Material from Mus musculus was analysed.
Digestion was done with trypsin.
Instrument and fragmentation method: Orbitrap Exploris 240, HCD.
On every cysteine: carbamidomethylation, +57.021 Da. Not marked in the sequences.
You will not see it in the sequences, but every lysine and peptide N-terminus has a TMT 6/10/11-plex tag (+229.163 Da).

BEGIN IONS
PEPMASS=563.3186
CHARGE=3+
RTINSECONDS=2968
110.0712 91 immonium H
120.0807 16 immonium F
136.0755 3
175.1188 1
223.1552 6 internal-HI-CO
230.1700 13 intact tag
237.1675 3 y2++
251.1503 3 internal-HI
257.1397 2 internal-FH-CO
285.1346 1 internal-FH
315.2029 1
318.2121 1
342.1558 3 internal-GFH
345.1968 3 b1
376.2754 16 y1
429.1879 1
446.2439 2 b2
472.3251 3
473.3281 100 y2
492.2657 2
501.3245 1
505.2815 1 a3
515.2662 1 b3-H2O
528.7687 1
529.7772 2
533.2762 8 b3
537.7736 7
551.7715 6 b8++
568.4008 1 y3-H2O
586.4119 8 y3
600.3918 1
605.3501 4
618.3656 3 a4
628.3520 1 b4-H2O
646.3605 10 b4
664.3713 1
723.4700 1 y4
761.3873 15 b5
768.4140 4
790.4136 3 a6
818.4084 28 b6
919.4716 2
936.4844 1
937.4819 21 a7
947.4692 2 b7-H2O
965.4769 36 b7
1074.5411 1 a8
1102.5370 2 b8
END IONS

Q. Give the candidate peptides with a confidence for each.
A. DTSLN[Deamidated]GFHIPK
Conf.: confident, 99%